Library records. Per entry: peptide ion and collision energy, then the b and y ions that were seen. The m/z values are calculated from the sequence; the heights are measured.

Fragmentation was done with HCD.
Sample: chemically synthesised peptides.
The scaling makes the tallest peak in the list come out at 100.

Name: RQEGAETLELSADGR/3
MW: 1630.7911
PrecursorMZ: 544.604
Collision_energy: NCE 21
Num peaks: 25
175.119 3 y1
232.140 10 y2
253.122 3 y5++
309.664 13 y6++
347.167 16 y3
374.185 6 y7++
386.683 19 b7++
418.204 40 y4
430.727 8 y8++
443.225 20 b8++
481.251 5 y9++
505.237 100 y5
507.746 71 b9++
542.268 6 b5
564.288 28 b10++
607.804 16 b11++
618.321 61 y6
643.323 4 b12++
671.311 19 b6
729.347 8 b14++
747.363 48 y7
772.358 32 b7
860.447 4 y8
885.442 18 b8
1014.485 31 b9

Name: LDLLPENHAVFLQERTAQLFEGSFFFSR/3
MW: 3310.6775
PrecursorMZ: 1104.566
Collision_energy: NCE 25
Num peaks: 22
175.119 2 y1
229.118 3 b2
342.202 21 b3
455.286 4 b4
847.410 3 y7
932.484 1 b8
975.479 2 y16++
976.452 1 y8
1003.521 2 b9
1032.021 2 y17++
1038.547 1 b18++
1105.555 100 y18++
1123.521 1 y9
1155.089 4 y19++
1190.608 4 y20++
1233.145 1 b21++
1236.605 1 y10
1259.137 5 y21++
1316.159 2 y22++
1380.680 1 y23++
1429.206 34 y24++
1485.749 2 y25++

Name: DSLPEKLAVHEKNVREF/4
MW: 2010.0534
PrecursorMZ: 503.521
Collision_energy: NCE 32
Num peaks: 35
166.086 4 y1
203.066 9 b2
226.119 1 y3++
316.150 1 b3
353.517 1 y8+++
386.540 1 y9+++
396.722 1 y6++
410.219 1 y10+++
447.914 1 y11+++
451.230 1 y3
461.243 2 y7++
490.612 2 y12+++
529.773 10 y8++
533.626 2 y13+++
550.298 2 y4
565.977 100 y14+++
579.307 4 y9++
603.672 13 y15+++
614.825 10 y10++
615.999 1 b16+++
632.683 2 y16+++
664.341 5 y5
670.341 1 b6
671.367 12 y11++
735.415 17 y12++
783.425 1 b7
792.436 4 y6
799.936 11 y13++
848.462 6 y14++
854.462 1 b8
921.479 4 y7
923.495 1 b16++
1058.538 2 y8
1157.606 1 y9
1228.643 1 y10

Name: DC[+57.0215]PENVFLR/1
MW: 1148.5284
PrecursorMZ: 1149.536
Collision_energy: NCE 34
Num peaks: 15
175.119 34 y1
276.065 8 b2
288.203 4 y2
373.118 1 b3
435.271 5 y3
502.160 5 b4
534.340 5 y4
616.203 8 b5
648.383 22 y5
715.272 15 b6
777.425 1 y6
862.340 4 b7
874.478 9 y7
975.424 2 b8
1034.509 100 y8

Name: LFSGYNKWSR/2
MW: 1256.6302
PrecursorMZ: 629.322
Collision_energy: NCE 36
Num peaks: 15
175.119 32 y1
261.160 17 b2
262.151 13 y2
345.688 2 y5++
427.219 2 y6++
448.230 20 y3
455.730 10 y7++
499.246 28 y8++
572.780 12 y9++
576.325 20 y4
690.368 29 y5
853.432 9 y6
910.453 25 y7
997.485 100 y8
1144.553 9 y9

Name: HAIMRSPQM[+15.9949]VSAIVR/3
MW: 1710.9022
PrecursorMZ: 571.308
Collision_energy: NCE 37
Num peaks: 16
175.119 61 y1
209.103 100 b2
305.168 5 b5++
322.187 14 b3
453.228 3 b4
458.309 12 y4
461.240 12 b8++
534.758 5 b9++
545.341 35 y5
627.808 5 b11++
644.409 23 y6
695.868 4 y12++
696.361 12 b6
752.410 39 y13++
787.929 43 y14++
1016.556 4 y9

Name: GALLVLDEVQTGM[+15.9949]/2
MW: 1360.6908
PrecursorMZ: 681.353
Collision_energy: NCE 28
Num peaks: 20
129.066 2 b2
166.053 76 y1
223.075 56 y2
242.150 100 b3
324.122 81 y3
355.234 83 b4
452.181 65 y4
454.302 74 b5
551.249 24 y5
567.386 21 b6
680.292 9 y6
682.413 7 b7
795.319 15 y7
811.456 13 b8
908.403 39 y8
910.524 13 b9
1007.471 17 y9
1038.583 5 b10
1120.555 4 y10
1139.631 4 b11

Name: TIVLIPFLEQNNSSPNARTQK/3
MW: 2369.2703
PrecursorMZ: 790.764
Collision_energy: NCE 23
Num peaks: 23
147.113 1 y1
215.139 15 b2
275.171 1 y2
314.207 14 b3
427.292 20 b4
532.320 1 y4
540.376 7 b5
672.834 1 y12++
737.356 1 y13++
793.898 1 y14++
814.453 1 y7
867.432 1 y15++
901.485 1 y8
915.958 100 y16++
972.500 17 y17++
988.517 1 y9
1029.042 16 y18++
1048.560 1 b19++
1078.577 26 y19++
1102.560 1 y10
1216.603 1 y11
1344.661 1 y12
1473.704 1 y13